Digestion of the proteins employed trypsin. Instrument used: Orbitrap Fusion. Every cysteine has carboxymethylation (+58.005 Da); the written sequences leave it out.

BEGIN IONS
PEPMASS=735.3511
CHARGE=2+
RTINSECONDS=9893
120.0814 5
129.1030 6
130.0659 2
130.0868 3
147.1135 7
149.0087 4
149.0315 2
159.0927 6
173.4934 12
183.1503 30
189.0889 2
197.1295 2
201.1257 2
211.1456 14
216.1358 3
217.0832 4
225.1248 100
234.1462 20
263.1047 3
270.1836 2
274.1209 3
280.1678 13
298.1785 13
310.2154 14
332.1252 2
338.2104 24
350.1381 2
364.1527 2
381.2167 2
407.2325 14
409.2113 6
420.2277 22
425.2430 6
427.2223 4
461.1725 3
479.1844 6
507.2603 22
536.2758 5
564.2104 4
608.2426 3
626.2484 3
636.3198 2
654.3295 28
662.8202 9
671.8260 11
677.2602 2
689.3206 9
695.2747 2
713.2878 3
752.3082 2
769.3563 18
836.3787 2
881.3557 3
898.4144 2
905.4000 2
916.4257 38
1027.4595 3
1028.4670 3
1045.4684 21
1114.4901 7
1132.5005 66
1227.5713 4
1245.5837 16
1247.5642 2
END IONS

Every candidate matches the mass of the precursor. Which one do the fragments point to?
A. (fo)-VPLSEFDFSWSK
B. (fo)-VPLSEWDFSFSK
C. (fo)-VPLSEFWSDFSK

A, that is, (fo)-VPLSEFDFSWSK. Counting the matched b and y ions gives 14 for A, 11 for B and 12 for C.

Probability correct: 85%
Interpreted peaks: 225.1248 -> b2, 1132.5005 -> y9, 916.4257 -> y7, 183.1503 -> internal PL-CO, 654.3295 -> y5, 338.2104 -> b3, 507.2603 -> y4, 420.2277 -> y3, 1045.4684 -> y8, 234.1462 -> y2, 769.3563 -> y6, 1245.5837 -> y10, 310.2154 -> a3, 211.1456 -> internal PL, 407.2325 -> b4-H2O, 298.1785 -> internal PLS, 280.1678 -> internal PLS-H2O, 671.8260 -> y11^2, 689.3206 -> internal PLSEFD, 662.8202 -> y11-H2O^2, 1114.4901 -> y9-H2O, 147.1135 -> y1, 425.2430 -> b4, 129.1030 -> y1-H2O, 159.0927 -> immonium W, 536.2758 -> b5-H2O, 120.0814 -> immonium F, 217.0832 -> internal SE, 427.2223 -> internal PLSE, 1227.5713 -> y10-H2O, 130.0868 -> y1-NH3, 1028.4670 -> y8-H2O isotope, 216.1358 -> y2-H2O, 1027.4595 -> y8-H2O, 274.1209 -> internal SW, 263.1047 -> internal FD, 350.1381 -> internal DFS, 898.4144 -> y7-H2O, 197.1295 -> a2, 189.0889 -> internal SE-CO, 201.1257 -> internal LS, 364.1527 -> internal SEF, 636.3198 -> y5-H2O, 332.1252 -> internal DFS-H2O